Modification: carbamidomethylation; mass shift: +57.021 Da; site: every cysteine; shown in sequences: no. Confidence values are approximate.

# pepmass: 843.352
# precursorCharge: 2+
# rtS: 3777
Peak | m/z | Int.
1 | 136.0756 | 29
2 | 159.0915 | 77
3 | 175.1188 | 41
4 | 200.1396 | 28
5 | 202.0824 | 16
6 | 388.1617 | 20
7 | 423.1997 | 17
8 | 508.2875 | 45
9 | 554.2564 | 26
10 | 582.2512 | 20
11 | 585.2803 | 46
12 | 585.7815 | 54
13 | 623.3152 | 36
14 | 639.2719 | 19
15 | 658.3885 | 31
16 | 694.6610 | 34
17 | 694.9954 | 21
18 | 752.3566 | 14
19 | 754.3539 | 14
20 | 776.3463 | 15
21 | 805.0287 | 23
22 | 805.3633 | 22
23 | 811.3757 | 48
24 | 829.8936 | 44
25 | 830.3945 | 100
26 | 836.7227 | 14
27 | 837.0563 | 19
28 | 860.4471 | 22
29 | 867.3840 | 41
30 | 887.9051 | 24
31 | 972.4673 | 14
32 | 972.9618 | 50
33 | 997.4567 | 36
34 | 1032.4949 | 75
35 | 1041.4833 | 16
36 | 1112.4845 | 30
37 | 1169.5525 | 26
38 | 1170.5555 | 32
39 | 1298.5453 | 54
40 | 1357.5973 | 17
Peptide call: NSWGEDWGMN(+0.98)GYLR (confidence 99%)
Molecular formula: C74H100N20O24S; Share of listed intensity explained: 34%; Bond coverage: 9 of 13; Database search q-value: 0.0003; Neutral mass: 1684.689 Da; Order taken from the database: N1-S2, G4-E5, G11-L13
Labelled peaks:
136.0756	imm. Y
159.0915	imm. W
175.1188	y1
202.0824	b2
388.1617	b3
508.2875	y4
623.3152	y5
754.3539	y6
811.3757	y7
997.4567	y8
1112.4845	y9
1298.5453	y11

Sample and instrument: Material from Psylliodes chrysocephalus was analysed. The sample: material: whole body, adult females (pool of 4). Peptides were generated by digestion with trypsin. MS/MS on Q Exactive, fragmentation by HCD.